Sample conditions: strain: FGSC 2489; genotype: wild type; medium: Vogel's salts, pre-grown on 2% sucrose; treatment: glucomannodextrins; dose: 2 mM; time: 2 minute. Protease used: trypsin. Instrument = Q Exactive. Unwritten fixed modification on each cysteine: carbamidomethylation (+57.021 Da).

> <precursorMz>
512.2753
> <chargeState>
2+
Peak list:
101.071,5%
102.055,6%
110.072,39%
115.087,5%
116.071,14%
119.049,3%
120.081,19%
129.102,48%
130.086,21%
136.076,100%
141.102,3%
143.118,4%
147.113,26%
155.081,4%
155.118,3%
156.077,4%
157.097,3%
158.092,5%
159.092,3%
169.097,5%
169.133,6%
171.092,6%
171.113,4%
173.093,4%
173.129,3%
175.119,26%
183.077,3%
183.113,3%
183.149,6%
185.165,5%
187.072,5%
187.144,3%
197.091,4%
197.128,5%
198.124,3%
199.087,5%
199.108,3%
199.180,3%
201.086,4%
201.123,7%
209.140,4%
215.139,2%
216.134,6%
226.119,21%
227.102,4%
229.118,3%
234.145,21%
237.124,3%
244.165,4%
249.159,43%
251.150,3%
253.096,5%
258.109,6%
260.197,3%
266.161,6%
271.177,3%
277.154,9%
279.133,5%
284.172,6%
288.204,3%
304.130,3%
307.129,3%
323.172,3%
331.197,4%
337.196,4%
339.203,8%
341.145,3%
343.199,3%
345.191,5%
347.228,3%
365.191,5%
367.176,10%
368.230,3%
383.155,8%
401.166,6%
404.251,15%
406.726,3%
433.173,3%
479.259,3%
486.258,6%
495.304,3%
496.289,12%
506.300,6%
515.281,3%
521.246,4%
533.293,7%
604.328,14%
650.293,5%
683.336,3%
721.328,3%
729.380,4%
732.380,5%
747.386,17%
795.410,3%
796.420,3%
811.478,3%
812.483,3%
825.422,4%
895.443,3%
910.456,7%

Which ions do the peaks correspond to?
147.11: y(1) +K
234.15: y(2) +S
347.23: y(3) +I
404.25: y(4) +G
533.29: y(5) +E
604.33: y(6) +A
747.39: y(7) +E(me)
910.46: y(8) +Y
277.15: b(2) +LY
129.10: y(1)-H2O
130.09: y(1)-NH3
216.13: y(2)-H2O
515.28: y(5)-H2O
729.38: y(7)-H2O
365.19: y(7)-H2O^2+
249.16: a(2)
258.11: internal AEG
401.17: internal E(me)AEG
102.06: imm. E
136.08: imm. Y

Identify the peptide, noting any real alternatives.
LYE(me)AEGISK
Match probability: 90%
Could also be: -

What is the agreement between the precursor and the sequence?
Referenced to the computed m/z of 512.2715, the error is +7.4 ppm.

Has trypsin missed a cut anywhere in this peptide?
No site was missed.

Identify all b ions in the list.
b2.

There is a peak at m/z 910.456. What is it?
That's y(8) at m/z 910.456, in other words the last 8 residues (YEAEGISK), charge 1+.